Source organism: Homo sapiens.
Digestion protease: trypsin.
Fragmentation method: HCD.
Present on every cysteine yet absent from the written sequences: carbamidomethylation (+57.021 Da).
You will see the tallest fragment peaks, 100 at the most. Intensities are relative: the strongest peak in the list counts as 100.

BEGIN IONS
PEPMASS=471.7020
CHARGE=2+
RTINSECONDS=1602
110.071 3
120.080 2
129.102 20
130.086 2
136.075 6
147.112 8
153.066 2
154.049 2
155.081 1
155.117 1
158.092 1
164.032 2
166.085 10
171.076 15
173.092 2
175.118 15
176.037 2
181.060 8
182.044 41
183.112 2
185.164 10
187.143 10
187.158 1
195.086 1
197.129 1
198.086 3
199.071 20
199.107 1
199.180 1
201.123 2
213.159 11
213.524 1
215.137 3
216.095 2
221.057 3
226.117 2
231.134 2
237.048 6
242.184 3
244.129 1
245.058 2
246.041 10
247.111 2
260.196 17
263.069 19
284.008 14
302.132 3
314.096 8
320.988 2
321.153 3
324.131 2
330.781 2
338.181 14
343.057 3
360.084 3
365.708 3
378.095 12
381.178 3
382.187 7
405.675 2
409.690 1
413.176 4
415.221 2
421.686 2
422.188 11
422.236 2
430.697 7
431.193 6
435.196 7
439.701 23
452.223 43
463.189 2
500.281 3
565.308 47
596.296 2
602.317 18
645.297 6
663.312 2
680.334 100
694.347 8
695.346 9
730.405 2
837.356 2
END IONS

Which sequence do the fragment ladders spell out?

Converting the precursor at m/z 471.7020 (2+) to neutral mass gives 941.389 Da.

In the y series, reading runs from the C-terminus and begins at water plus a proton (19.018):
y1 175.118: +156.100 = R
y2 338.181: +163.063 = Y
y3 452.223: +114.042 = N
y4 565.308: +113.085 = L/I
y5 680.334: +115.026 = D
From the final y ion to the full peptide (MH+): 262.06 = maybe D + M(+15.99), or M + M; order not shown

With a proton (1.007) as the starting point, the b ladder from the N-terminus reads:
b2 263.069: +262.062 = maybe D + M(+15.99), or M + M; order not shown
b3 378.095: +115.026 = D

So far the sequence reads [262.062]DLNYR, with masses in place of the unread parts. L = Leu or Ile.

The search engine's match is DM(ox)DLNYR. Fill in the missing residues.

DM(ox) accounts for the 262.062 gap (calc. 262.062).
The peptide's calculated mass is 941.391 Da.

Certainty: 99%
Peak labels:
ion	m/z
imm. Y	136.075
y1-17	158.092
y1	175.118
b2-64	199.071
b2-18	245.058
b2	263.069
b3-64	314.096
y2-17	321.153
y2	338.181
b3-18	360.084
b3	378.095
y6-17^2	405.675
y3-17	435.196
p-64^2	439.701
y3	452.223
p-17^2	463.189
y4	565.308
y5-17	663.312
y5	680.334